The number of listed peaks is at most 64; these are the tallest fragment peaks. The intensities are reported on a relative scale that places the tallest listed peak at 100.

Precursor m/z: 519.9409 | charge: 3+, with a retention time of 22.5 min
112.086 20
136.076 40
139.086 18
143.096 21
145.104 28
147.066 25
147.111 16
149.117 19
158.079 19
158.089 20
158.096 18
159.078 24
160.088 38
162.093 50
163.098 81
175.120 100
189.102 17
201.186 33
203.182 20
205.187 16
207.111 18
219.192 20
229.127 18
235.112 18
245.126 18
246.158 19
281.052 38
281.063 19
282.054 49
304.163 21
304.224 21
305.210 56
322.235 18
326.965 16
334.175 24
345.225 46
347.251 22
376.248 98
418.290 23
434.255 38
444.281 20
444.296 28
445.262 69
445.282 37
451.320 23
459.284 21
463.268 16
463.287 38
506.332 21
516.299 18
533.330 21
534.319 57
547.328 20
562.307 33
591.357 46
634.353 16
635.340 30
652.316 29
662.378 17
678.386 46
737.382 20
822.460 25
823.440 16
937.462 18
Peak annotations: y(1) at 175.12, y(2) at 246.16, y(3) at 345.23, y(4) at 444.30, y(5) at 591.36, y(6) at 678.39, y(8) at 822.46, y(9) at 937.46, b(1) at 376.25, b(2) at 463.29, b(3) at 534.32, y(2)-NH3 at 229.13, b(3)-H2O at 516.30, a(3) at 506.33, internal SFV at 334.18, immonium R-NH3 at 112.09
Match: (itraq8)-ASASDGSSFVVAR (0.99)
Modifications: an iTRAQ 8-plex tag on the N-terminus | Elemental formula: C59[13C]7H108N19[15N]O23 | Error: -5.9 ppm | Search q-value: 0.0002 | From protein: GLI pathosis related 2 (GLIPR2, A0ABI7WW34) | Taxon: Felis catus | Neutral mass: 1556.801 Da | Order taken from the database: G6-S7

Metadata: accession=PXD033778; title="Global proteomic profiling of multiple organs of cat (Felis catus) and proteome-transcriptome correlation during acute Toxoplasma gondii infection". Organism(s): Felis catus. Recorded for this sample: time: 7 days post-infection. The peptides result from digestion with trypsin. The spectra were recorded on TripleTOF 5600.